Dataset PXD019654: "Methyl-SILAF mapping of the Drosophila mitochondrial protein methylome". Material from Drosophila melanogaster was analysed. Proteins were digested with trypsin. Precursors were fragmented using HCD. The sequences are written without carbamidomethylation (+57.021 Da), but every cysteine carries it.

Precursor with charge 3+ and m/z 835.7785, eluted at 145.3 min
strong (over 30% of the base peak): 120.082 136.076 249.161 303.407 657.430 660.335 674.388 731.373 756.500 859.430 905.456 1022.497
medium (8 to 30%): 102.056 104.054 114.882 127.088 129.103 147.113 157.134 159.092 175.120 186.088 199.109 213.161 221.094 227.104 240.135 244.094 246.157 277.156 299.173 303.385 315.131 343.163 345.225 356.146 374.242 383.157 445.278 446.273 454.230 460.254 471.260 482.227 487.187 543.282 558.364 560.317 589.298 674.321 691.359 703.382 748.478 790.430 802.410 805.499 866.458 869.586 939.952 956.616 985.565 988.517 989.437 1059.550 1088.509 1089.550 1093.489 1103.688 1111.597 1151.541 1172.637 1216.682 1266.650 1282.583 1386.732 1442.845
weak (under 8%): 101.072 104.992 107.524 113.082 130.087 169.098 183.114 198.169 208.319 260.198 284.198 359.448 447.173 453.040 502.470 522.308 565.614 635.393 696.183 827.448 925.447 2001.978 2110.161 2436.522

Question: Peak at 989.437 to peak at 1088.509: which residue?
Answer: The match is valine (V): gap 99.072, residue mass 99.068.

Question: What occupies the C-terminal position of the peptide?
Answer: K (lysine).

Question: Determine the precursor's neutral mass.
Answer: Take the m/z, subtract 1.00728, multiply what remains by 3, and you get 2504.314 Da.

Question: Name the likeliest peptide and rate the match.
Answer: KEDVAMWEVNEAFSLVVLANIK
Confidence: confident

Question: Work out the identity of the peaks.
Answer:
147.11: y1+
260.20: y2+
374.24: y3+
445.28: y4+
558.36: y5+
657.43: y6+
756.50: y7+
869.59: y8+
956.62: y9+
1103.69: y10+
543.28: b5+
674.32: b6+
989.44: b8+
1088.51: b9+
129.10: y1-H2O+
130.09: y1-NH3+
240.14: b2-H2O+
356.15: b3-NH3+
454.23: b4-H2O+
284.20: int. VLA
299.17: int. LAN
315.13: int. NEA
343.16: int. EVN
447.17: int. MWE
102.06: immonium E
104.05: immonium M
120.08: immonium F
159.09: immonium W